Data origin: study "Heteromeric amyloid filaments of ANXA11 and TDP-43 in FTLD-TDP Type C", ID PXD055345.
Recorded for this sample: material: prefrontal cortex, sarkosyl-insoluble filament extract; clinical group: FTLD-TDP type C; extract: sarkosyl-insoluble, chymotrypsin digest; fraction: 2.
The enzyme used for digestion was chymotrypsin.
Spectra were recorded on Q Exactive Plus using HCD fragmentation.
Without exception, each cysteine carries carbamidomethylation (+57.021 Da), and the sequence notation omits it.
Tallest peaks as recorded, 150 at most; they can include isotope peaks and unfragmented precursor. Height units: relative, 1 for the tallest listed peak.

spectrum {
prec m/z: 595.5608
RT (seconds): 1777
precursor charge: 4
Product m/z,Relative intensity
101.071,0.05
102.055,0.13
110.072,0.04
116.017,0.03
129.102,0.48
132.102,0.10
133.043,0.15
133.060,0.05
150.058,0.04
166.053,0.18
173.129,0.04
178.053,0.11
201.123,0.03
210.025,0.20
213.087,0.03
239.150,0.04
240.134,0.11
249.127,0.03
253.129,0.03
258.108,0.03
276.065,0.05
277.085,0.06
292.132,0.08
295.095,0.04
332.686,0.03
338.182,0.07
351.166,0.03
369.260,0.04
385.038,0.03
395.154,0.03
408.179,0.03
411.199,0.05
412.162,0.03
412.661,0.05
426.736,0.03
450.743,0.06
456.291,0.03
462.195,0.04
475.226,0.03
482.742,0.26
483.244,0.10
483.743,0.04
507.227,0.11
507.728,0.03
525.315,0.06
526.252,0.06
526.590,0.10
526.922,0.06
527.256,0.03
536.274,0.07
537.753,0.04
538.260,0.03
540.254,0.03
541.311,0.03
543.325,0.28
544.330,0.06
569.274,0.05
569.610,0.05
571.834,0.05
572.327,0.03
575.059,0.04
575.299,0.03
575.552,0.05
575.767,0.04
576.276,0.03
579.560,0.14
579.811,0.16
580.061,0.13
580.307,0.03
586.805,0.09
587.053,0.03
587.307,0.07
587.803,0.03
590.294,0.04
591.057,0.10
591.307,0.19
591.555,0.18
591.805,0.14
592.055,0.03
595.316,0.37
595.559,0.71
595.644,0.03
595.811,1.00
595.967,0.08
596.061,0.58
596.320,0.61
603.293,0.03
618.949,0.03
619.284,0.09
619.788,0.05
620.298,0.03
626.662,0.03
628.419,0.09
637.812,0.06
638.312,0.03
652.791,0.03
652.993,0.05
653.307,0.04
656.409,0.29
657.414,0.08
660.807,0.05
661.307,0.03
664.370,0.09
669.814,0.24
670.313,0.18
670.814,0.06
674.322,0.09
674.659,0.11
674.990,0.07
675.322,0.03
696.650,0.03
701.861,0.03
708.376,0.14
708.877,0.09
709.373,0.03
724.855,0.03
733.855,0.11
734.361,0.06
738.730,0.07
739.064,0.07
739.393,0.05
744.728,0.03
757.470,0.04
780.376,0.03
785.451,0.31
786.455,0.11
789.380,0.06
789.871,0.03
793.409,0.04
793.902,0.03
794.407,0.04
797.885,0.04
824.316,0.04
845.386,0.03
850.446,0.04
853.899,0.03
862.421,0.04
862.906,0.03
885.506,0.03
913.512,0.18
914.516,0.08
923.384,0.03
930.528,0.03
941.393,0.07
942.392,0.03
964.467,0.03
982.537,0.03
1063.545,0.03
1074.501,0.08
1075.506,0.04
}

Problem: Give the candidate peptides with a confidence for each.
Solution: RVISSIEQKTSADGNEKKIEM(+15.99) (0.99)

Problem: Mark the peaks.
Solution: 101.071 immonium Q, 102.055 immonium E, 166.053 y1, 173.129 internal IS-CO, 201.123 internal IS, 239.150 b2-NH3, 258.108 internal EQ, 277.085 y2-H2O, 295.095 y2, 332.686 y5^2, 369.260 b3, 408.179 y3, 450.743 y8-CH4SO^2, 456.291 b4, 482.742 y8^2, 483.244 y8^2 isotope, 483.743 y8^2 2nd isotope, 525.315 b5-H2O, 536.274 y4, 540.254 y9^2, 543.325 b5, 544.330 b5 isotope, 571.834 b10^2, 575.767 y10^2, 579.560 parent-CH4SO^4, 579.811 parent-CH4SO^4 isotope, 580.061 parent-CH4SO^4 2nd isotope, 580.307 parent-CH4SO^4 3rd isotope, 591.057 parent-H2O^4, 591.307 parent-NH3^4, 591.555 parent-NH3^4 isotope, 591.805 parent-NH3^4 2nd isotope, 592.055 parent-NH3^4 3rd isotope, 595.559 parent^4, 595.811 parent^4 isotope, 596.061 parent^4 2nd isotope, 619.284 y11^2, 619.788 y11^2 isotope, 637.812 y12-CH4SO^2, 638.312 y12-CH4SO^2 isotope, 656.409 b6, 657.414 b6 isotope, 660.807 y12-H2O^2, 661.307 y12-H2O^2 isotope, 664.370 y5, 669.814 y12^2, 670.313 y12^2 isotope, 670.814 y12^2 2nd isotope, 701.861 y13-CH4SO^2, 708.376 b13^2, 708.877 b13^2 isotope, 709.373 b13^2 2nd isotope, 724.855 y13-H2O^2, 733.855 y13^2, 734.361 y13^2 isotope, 738.730 b20^3, 739.064 b20^3 isotope, 739.393 b20^3 2nd isotope, 785.451 b7, 786.455 b7 isotope, 789.380 y14-NH3^2, 793.409 y6, 797.885 y14^2, 853.899 y15-NH3^2, 862.421 y15^2, 913.512 b8, 914.516 b8 isotope, 964.467 y8